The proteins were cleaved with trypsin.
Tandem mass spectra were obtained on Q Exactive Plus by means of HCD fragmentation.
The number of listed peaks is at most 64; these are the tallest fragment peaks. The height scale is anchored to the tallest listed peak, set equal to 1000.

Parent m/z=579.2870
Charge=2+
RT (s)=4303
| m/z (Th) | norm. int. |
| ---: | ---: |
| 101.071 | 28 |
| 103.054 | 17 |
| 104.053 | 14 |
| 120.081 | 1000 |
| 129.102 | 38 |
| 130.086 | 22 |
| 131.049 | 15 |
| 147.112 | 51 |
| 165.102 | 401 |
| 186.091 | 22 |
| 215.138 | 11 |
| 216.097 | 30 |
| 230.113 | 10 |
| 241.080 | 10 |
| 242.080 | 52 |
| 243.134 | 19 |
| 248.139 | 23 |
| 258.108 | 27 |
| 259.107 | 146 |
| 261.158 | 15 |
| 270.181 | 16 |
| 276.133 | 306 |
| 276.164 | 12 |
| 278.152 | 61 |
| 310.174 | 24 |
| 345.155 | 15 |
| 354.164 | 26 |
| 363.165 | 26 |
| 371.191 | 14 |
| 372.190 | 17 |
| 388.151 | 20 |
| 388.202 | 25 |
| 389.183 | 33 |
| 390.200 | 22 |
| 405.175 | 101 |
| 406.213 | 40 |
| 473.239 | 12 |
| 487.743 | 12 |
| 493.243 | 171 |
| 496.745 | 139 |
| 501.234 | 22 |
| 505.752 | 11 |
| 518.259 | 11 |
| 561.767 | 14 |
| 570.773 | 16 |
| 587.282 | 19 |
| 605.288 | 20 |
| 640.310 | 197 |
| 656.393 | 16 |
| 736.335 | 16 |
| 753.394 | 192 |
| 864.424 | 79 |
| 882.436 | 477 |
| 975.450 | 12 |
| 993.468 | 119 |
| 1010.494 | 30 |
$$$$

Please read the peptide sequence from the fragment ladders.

Charge 2+ and m/z 579.2870 put the neutral mass of the precursor at 1156.559 Da.

The y series goes from the C-terminus, and its starting value is water plus a proton (19.018):
y1 147.112: +128.094 = K
y2 278.152: +131.040 = M
y3 406.213: +128.061 = Q
y4 493.243: +87.030 = S
y5 640.310: +147.067 = F
y6 753.394: +113.084 = L/I
y7 882.436: +129.042 = E
y8 1010.494: +128.058 = Q
Spacing between the final y ion and MH+: 147.07 = F

b ions read from the N-terminal end; the starting point is a proton (1.007):
b2 276.133: +275.126 = a gap (could be F + Q, or K + M(+15.99), in either order)
b3 405.175: +129.042 = E
b4 518.259: +113.084 = L/I

The matching peptide is FQELFSQMK; 1156.559 Da is its calculated mass. The mass differences alone cannot distinguish L from I.

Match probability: 99%
Identified fragments: 147.11 y1, 278.15 y2, 406.21 y3, 493.24 y4, 640.31 y5, 753.39 y6, 882.44 y7, 1010.49 y8, 505.75 y8²⁺, 276.13 b2, 405.18 b3, 518.26 b4, 129.10 y1-H2O, 130.09 y1-NH3, 388.20 y3-H2O, 389.18 y3-NH3, 864.42 y7-H2O, 496.75 y8-H2O²⁺, 259.11 b2-NH3, 388.15 b3-NH3, 501.23 b4-NH3, 248.14 a2, 570.77 parent-NH3²⁺, 215.14 int. EL-CO, 216.10 int. SQ, 230.11 int. QE-CO, 243.13 int. EL, 258.11 int. QE, 261.16 int. LF, 345.16 int. FSQ-H2O, 363.17 int. FSQ, 371.19 int. QEL, 372.19 int. ELF-H2O, 390.20 int. ELF, 101.07 imm Q, 104.05 imm M, 120.08 imm F